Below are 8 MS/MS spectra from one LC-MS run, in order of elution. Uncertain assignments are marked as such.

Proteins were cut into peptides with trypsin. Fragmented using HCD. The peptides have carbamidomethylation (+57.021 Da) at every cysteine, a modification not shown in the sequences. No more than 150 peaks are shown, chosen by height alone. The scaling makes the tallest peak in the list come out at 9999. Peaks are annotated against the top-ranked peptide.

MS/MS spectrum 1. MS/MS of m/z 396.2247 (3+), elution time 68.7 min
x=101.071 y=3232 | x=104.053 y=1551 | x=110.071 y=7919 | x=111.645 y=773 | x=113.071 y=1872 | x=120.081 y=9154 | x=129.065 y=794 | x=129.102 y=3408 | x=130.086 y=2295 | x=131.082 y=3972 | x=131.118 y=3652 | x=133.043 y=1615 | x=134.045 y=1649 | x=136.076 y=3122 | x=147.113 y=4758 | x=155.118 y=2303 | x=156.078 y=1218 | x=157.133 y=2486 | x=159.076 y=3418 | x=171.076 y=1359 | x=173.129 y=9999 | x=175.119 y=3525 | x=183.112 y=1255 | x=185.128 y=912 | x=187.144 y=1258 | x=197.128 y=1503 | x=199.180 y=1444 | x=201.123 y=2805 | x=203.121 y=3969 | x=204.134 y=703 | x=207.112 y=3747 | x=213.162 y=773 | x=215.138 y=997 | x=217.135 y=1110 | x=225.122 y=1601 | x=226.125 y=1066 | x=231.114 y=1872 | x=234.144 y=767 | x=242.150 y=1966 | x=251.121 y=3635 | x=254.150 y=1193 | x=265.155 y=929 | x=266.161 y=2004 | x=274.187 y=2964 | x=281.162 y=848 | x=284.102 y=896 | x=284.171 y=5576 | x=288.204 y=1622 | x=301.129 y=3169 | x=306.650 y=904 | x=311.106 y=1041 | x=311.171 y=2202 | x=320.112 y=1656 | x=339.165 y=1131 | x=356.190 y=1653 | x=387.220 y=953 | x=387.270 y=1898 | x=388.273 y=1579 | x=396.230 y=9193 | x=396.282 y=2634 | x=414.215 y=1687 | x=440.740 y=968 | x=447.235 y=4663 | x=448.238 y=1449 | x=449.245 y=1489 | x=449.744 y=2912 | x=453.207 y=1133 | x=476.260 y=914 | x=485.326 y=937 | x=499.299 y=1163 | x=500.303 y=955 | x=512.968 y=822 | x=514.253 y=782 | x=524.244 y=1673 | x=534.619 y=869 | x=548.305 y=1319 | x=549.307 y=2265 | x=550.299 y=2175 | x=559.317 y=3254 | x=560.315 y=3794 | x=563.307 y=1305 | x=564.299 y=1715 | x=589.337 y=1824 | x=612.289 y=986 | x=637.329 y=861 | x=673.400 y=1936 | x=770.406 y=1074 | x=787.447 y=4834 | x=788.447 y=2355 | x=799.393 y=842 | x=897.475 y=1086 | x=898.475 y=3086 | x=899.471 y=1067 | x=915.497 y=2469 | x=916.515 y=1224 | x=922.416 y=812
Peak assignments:
- 101.071: imm(Q)
- 110.071: imm(H)
- 129.102: y1-H2O
- 130.086: y1-NH3
- 131.082: a2
- 136.076: imm(Y)
- 147.113: y1
- 159.076: b2
- 254.150: b3-H2O
- 266.161: y2-H2O
- 284.171: y2
- 356.190: internal LQN
- 414.215: internal LYH
- 447.235: y3
- 448.238: y3 isotope
- 449.744: y7-NH3++
- 514.253: b5
- 549.307: y9-H2O++
- 560.315: y4
- 673.400: y5
- 770.406: y6-NH3
- 787.447: y6
- 788.447: y6 isotope
- 898.475: y7-NH3
- 899.471: y7-NH3 isotope
- 915.497: y7
Possible identities: {"ASLQNLLYHK": "firm, 99%"}
Calculated monoisotopic mass: 1185.6506 Da | Bonds covered: 8 of 9 | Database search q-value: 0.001 | Order not shown by the fragments: A1-S2

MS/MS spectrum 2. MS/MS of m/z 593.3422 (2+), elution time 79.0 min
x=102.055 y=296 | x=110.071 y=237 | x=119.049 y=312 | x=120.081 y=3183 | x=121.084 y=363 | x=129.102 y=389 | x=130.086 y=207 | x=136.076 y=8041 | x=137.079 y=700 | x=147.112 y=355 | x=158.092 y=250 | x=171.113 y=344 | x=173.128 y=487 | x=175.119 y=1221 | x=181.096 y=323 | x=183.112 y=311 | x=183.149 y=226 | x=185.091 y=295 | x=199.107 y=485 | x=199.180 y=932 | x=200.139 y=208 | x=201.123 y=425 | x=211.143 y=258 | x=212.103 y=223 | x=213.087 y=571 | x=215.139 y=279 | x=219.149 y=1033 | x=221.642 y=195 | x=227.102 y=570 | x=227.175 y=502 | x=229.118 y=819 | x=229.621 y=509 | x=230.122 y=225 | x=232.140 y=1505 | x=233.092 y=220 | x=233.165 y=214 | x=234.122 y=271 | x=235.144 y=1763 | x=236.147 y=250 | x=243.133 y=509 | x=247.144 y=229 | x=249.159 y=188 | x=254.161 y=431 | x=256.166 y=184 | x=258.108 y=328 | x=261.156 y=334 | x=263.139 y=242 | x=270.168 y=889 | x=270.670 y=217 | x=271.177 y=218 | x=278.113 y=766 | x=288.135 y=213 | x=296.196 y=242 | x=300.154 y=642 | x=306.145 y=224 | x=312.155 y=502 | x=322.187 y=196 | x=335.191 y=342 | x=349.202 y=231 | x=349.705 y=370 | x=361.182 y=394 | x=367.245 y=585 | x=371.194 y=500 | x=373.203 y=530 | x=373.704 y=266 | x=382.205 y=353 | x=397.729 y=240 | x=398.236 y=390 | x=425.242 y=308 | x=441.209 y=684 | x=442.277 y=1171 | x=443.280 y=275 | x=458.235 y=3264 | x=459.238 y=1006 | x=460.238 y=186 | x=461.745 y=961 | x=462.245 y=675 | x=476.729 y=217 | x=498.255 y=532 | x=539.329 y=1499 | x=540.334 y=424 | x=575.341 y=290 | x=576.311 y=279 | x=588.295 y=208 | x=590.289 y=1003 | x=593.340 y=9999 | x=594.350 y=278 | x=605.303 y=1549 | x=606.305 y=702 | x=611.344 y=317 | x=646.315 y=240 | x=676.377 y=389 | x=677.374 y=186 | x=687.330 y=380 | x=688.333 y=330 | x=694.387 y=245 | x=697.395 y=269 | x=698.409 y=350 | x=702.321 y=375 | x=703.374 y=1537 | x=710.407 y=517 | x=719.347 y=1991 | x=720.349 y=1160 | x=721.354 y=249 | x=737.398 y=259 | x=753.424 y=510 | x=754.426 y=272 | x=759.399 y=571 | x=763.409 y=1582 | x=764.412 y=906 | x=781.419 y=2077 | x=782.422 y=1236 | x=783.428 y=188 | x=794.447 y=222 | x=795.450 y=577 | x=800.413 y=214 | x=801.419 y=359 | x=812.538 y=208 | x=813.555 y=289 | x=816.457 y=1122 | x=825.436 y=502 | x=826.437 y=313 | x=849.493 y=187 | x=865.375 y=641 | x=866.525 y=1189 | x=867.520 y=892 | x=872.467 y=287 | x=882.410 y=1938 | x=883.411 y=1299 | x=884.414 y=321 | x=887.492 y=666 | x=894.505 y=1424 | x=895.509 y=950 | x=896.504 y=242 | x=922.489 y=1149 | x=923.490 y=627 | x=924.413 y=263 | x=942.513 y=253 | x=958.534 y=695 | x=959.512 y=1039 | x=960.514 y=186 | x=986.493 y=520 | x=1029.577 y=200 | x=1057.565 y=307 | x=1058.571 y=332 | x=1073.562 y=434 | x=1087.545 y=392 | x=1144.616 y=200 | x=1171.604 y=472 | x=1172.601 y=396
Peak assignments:
- 102.055: imm(E)
- 129.102: y1-H2O
- 130.086: y1-NH3
- 147.112: y1
- 199.180: a2
- 227.175: b2
- 261.156: y3
- 296.196: b3-H2O
- 371.194: y7-H2O++
- 646.315: y6
- 759.399: y7
- 959.512: y9
- 960.514: y9 isotope
Possible identities: {"LLSILQQEGGK": "fair, 65%"}

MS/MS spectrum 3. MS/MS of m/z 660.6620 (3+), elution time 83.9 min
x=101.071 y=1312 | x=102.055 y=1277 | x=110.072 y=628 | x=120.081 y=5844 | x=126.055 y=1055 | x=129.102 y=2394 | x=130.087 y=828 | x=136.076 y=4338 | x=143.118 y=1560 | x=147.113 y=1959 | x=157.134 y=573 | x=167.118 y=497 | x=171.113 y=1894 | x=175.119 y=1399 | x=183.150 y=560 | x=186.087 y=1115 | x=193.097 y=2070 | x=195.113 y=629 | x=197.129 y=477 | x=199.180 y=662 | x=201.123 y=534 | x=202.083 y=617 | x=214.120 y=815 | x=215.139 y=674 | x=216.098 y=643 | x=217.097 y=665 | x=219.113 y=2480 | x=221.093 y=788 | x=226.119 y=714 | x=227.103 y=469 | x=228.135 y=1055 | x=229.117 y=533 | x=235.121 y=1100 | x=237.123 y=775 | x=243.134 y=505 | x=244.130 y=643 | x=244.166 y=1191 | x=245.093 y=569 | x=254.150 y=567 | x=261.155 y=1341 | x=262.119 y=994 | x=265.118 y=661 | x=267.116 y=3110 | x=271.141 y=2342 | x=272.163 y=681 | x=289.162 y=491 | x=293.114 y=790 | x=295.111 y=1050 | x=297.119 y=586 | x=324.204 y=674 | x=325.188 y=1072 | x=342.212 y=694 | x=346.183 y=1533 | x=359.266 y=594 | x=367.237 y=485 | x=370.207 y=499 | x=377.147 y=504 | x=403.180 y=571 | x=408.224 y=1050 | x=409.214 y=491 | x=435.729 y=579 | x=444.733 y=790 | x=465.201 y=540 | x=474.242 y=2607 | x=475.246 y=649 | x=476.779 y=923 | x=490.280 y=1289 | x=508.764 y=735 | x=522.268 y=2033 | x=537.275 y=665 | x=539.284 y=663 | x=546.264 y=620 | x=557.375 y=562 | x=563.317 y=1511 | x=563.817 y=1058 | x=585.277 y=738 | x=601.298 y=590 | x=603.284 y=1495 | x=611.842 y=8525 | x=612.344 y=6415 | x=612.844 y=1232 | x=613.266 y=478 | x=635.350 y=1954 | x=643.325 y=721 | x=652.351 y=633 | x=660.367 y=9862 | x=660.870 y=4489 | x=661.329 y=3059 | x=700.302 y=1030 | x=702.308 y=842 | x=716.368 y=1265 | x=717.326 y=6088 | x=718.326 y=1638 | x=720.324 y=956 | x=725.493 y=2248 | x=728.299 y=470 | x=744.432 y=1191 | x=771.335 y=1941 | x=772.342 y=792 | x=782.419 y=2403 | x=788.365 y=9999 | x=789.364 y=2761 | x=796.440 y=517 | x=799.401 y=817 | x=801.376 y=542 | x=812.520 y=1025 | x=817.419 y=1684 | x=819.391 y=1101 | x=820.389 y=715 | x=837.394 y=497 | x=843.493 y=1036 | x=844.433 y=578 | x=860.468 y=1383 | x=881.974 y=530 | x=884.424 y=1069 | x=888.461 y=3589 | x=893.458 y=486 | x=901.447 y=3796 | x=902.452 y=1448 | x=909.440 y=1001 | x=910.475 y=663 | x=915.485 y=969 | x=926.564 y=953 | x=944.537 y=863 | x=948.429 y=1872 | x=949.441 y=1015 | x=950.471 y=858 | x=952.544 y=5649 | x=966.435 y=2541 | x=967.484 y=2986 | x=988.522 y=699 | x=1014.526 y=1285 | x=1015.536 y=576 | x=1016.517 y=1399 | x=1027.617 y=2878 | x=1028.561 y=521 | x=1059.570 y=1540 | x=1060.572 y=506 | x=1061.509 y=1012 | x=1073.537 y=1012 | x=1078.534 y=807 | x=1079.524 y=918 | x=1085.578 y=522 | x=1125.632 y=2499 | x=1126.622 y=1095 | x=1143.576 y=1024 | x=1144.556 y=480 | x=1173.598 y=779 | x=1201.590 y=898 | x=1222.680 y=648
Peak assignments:
- 101.071: imm(Q)
- 102.055: imm(E)
- 136.076: imm(Y)
- 143.118: a2
- 171.113: b2
- 175.119: y1
- 244.166: a3
- 254.150: b3-H2O
- 272.163: b3
- 289.162: y2
- 346.183: y3
- 403.180: internal ESSV
- 465.201: internal ATYE
- 474.242: y4
- 475.246: y4 isotope
- 585.277: y5-H2O
- 603.284: y5
- 700.302: y6-NH3
- 717.326: y6
- 718.326: y6 isotope
- 720.324: b7-H2O
- 771.335: y7-NH3
- 772.342: y7-NH3 isotope
- 788.365: y7
- 789.364: y7 isotope
- 819.391: b8-H2O
- 820.389: b8-H2O isotope
- 837.394: b8
- 884.424: y8-NH3
- 901.447: y8
- 902.452: y8 isotope
- 948.429: b9-H2O
- 966.435: b9
- 1014.526: y9
- 1015.536: y9 isotope
- 1061.509: b10-H2O
- 1079.524: b10
- 1143.576: y10
Possible identities: {"VATYESSVEIIANEQGNR": "firm, 99%"}
Calculated monoisotopic mass: 1978.9596 Da | Bonds covered: 12 of 17 | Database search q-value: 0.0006 | Order not shown by the fragments: V1-A2, Y4-V8

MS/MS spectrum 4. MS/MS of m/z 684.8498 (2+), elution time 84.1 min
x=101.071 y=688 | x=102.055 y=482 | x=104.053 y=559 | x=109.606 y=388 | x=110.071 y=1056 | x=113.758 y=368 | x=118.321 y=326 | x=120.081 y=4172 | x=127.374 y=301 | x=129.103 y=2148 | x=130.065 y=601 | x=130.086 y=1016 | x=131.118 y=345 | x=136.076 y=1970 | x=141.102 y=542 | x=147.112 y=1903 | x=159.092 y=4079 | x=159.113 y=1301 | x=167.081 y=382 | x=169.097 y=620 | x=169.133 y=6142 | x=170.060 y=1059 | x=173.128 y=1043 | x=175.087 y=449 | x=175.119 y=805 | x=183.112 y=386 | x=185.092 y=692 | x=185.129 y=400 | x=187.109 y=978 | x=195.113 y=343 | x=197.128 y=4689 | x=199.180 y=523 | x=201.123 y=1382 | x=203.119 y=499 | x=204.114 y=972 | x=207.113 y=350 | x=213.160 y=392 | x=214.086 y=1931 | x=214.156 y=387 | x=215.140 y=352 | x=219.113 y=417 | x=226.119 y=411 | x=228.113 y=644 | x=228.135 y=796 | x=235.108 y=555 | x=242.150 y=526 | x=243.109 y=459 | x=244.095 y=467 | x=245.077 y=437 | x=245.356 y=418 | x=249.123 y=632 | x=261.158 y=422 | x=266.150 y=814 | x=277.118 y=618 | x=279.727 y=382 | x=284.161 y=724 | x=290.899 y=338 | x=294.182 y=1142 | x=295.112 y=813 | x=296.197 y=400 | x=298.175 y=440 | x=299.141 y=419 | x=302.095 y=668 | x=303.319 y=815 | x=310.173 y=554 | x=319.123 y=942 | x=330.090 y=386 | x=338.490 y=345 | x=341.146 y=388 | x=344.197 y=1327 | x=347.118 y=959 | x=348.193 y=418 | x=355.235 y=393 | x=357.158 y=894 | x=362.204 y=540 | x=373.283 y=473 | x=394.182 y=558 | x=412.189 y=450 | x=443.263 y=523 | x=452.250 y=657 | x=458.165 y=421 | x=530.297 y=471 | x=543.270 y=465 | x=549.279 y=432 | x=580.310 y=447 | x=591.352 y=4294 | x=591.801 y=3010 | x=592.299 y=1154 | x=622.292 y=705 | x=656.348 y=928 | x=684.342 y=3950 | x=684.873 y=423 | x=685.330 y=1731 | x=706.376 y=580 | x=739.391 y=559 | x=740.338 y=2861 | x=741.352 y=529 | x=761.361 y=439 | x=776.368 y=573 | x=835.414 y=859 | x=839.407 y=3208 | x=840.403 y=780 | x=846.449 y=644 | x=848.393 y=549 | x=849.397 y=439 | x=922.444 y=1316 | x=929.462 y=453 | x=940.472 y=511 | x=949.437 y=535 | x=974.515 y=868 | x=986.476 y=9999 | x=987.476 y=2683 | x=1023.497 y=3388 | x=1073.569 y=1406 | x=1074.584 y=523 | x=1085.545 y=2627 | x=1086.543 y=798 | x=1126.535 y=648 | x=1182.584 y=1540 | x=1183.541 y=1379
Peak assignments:
- 101.071: imm(Q)
- 120.081: imm(F)
- 129.103: y1-H2O
- 130.086: y1-NH3
- 147.112: y1
- 159.113: a2
- 169.097: b2-H2O
- 187.109: b2
- 201.123: y2-NH3
- 266.150: b3-H2O
- 284.161: b3
- 344.197: internal PVF
- 348.193: y3-NH3
- 443.263: internal PVFV
- 452.250: y4
- 530.297: b5
- 543.270: y9++
- 580.310: y5
- 591.801: y10++
- 592.299: y10++ isotope
- 740.338: y6
- 839.407: y7
- 986.476: y8
- 987.476: y8 isotope
- 1085.545: y9
- 1086.543: y9 isotope
Possible identities: {"VSPVFVCQSFAK": "firm, 99%"}
Calculated monoisotopic mass: 1367.6908 Da | Bonds covered: 8 of 11 | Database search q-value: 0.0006 | Order not shown by the fragments: V1-S2, S9-A11

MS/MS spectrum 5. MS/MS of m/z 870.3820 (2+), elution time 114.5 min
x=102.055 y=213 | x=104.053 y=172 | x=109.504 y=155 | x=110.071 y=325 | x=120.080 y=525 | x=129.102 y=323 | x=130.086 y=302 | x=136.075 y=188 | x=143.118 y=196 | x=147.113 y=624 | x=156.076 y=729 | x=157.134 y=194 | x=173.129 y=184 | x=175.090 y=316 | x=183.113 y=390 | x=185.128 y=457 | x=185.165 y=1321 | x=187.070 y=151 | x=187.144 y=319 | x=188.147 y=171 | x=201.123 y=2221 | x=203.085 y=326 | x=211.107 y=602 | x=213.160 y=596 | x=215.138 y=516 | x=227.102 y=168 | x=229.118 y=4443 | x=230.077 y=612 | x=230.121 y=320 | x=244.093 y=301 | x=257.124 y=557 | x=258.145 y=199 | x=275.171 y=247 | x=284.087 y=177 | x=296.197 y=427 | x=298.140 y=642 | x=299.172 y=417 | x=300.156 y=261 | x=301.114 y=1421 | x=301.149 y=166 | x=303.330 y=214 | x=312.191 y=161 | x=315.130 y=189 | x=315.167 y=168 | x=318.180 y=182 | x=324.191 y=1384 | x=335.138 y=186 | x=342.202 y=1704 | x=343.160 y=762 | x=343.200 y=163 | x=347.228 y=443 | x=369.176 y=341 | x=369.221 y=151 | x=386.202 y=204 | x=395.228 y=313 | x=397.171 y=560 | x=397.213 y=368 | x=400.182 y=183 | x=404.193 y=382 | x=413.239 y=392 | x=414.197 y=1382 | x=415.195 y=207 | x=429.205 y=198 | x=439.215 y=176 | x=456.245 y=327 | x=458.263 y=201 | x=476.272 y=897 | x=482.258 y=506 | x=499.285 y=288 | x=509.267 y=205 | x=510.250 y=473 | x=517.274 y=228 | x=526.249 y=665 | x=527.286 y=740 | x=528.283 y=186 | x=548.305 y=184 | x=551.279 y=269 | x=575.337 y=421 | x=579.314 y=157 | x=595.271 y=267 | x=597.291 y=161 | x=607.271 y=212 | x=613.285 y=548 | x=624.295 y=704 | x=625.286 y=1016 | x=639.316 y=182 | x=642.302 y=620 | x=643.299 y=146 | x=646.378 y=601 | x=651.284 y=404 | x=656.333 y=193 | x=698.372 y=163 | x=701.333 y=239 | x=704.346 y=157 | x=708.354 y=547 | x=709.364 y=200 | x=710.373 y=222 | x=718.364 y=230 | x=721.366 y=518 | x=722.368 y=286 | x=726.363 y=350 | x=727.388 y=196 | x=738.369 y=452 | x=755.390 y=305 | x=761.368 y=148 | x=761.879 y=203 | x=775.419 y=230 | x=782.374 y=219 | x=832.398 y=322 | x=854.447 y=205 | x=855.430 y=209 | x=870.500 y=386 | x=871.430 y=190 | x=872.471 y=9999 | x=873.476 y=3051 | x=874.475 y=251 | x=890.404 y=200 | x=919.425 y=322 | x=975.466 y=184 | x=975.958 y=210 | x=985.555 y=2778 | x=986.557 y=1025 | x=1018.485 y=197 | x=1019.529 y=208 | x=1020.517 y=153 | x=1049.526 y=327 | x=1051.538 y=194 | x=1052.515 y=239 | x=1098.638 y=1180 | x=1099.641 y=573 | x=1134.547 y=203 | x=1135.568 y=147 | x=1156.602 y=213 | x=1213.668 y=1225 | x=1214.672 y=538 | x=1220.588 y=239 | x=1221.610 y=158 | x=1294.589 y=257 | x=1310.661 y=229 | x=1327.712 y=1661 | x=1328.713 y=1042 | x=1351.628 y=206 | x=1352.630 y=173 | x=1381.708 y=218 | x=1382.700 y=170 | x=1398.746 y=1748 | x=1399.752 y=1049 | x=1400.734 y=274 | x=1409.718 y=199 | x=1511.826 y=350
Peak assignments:
- 104.053: imm(M)
- 110.071: imm(H)
- 120.080: imm(F)
- 156.076: y1
- 175.090: a2
- 203.085: b2
- 257.124: y2
- 404.193: y3
- 517.274: y4
- 721.366: y6
- 722.368: y6 isotope
- 832.398: y7-NH3
- 1019.529: y9
- 1134.547: y10
- 1294.589: y11
Possible identities: {"MADQCDGLQGFLFTH": "good, 90%"}
Calculated monoisotopic mass: 1738.7443 Da | Bonds covered: 9 of 14 | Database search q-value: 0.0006 | Order not shown by the fragments: M1-A2, D3-Q4, G7-Q9, G10-F11

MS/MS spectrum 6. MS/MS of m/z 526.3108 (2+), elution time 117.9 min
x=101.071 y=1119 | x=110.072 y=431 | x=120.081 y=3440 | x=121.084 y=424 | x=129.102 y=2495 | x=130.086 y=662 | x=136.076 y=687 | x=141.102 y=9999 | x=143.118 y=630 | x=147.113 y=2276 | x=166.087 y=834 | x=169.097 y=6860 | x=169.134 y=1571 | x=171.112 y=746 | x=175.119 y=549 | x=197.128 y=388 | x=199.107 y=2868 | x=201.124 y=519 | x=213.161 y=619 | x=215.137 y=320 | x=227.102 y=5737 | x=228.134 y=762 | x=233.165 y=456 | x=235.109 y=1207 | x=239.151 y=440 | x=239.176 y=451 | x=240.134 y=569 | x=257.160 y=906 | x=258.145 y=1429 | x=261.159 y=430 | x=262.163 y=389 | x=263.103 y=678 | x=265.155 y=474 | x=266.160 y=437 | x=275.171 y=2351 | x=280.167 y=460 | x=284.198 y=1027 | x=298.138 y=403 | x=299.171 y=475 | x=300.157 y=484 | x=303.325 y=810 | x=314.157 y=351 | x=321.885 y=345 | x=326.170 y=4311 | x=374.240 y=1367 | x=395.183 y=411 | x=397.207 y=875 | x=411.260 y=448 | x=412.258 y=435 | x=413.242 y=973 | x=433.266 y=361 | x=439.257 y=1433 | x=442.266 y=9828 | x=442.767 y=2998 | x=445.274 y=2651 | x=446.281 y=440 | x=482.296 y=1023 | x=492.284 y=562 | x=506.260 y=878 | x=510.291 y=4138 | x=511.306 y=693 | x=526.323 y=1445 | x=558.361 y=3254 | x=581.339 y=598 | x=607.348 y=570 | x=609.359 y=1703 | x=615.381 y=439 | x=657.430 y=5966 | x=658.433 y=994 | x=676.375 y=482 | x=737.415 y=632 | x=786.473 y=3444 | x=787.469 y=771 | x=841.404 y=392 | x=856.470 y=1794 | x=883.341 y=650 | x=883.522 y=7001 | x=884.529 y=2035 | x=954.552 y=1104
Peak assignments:
- 101.071: imm(Q)
- 129.102: y1-H2O
- 130.086: y1-NH3
- 141.102: a2
- 143.118: internal AV-CO
- 147.113: y1
- 169.097: b2
- 171.112: internal AV
- 199.107: internal PE-CO
- 213.161: internal VL
- 227.102: internal PE
- 228.134: internal VQ
- 257.160: y2-H2O
- 258.145: y2-NH3
- 275.171: y2
- 284.198: internal VLA
- 298.138: internal APE
- 299.171: internal AVQ
- 326.170: internal PEV
- 374.240: y3
- 397.207: internal APEV
- 412.258: internal LAVQ
- 413.242: internal EVLA
- 439.257: internal PEVL
- 442.266: y8++
- 442.767: y8++ isotope
- 445.274: y4
- 446.281: y4 isotope
- 510.291: internal PEVLA
- 558.361: y5
- 607.348: b6
- 609.359: internal PEVLAV
- 657.430: y6
- 658.433: y6 isotope
- 786.473: y7
- 787.469: y7 isotope
- 883.522: y8
- 884.529: y8 isotope
Possible identities: {"PAPEVLAVQK": "firm, 99%"}
Calculated monoisotopic mass: 1050.6073 Da | Bonds covered: 8 of 9 | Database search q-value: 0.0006 | Order not shown by the fragments: P1-A2

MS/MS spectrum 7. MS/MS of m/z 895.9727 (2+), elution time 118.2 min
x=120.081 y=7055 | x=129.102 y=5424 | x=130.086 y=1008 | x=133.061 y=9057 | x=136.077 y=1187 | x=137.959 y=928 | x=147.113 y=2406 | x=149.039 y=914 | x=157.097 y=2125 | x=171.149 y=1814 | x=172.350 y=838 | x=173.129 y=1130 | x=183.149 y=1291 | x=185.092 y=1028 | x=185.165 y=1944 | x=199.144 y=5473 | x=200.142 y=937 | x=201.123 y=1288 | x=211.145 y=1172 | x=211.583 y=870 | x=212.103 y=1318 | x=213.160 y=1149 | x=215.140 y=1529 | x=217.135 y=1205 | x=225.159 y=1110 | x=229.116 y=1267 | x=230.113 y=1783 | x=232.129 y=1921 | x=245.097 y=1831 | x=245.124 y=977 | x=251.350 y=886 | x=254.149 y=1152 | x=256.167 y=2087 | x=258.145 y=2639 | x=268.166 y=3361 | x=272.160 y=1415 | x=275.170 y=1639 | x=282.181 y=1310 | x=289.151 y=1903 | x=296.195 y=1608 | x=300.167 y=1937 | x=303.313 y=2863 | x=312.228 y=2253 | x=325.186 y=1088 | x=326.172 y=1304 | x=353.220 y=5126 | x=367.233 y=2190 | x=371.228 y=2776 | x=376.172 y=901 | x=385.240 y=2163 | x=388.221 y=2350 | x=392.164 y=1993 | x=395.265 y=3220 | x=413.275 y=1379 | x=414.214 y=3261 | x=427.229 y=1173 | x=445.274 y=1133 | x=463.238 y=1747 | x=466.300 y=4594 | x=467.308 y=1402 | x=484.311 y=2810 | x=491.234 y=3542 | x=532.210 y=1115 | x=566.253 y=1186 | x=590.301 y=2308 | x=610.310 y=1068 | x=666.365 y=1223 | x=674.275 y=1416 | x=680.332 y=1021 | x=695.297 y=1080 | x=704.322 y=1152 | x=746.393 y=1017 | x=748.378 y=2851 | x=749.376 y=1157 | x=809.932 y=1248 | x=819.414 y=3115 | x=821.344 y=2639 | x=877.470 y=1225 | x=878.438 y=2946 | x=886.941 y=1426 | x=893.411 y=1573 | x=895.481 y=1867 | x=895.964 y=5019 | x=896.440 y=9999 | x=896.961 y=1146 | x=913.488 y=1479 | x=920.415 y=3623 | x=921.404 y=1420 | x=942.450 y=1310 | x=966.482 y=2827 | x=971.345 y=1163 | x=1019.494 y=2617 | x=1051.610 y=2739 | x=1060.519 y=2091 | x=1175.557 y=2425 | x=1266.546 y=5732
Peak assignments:
- 120.081: imm(F)
- 133.061: y1
- 171.149: a2
- 199.144: b2
- 232.129: y2
- 256.167: internal VVG
- 289.151: y3
- 312.228: b3
- 388.221: y4
- 392.164: internal PM[Oxidation]F
- 395.265: b4-H2O
- 413.275: b4
- 466.300: b5-H2O
- 467.308: b5-H2O isotope
- 484.311: b5
- 491.234: internal PM[Oxidation]FV
- 590.301: internal PM[Oxidation]FVV
- 878.438: y8
- 1019.494: y10-NH3
Possible identities: {"VVITAPSSSAPM[Oxidation]FVVGVN": "firm, 98%"}
Calculated monoisotopic mass: 1789.9284 Da | Bonds covered: 9 of 17 | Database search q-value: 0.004 | Order not shown by the fragments: P6-A10, P11-V14

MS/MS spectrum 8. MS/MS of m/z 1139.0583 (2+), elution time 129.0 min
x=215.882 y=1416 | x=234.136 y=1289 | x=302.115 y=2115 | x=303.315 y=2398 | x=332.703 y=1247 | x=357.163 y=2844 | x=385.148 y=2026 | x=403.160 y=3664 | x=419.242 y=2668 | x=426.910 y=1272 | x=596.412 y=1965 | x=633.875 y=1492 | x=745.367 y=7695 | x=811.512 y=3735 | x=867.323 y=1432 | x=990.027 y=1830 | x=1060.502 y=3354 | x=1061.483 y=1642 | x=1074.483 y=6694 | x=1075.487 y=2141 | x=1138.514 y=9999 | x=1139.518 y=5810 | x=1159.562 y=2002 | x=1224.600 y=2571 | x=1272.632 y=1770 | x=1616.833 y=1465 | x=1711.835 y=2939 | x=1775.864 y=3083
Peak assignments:
- 302.115: b2
- 385.148: b3-H2O
- 403.160: b3
- 745.367: y6
- 1060.502: y9
- 1159.562: y10
- 1272.632: y11
- 1775.864: y15
Possible identities: {"WDTVPMQFLVESVPQM[Oxidation]TPR": "good, 90%"}
Calculated monoisotopic mass: 2276.0970 Da | Bonds covered: 7 of 18 | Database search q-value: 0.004 | Order not shown by the fragments: W1-D2, P5-F8, E11-V13, P14-R19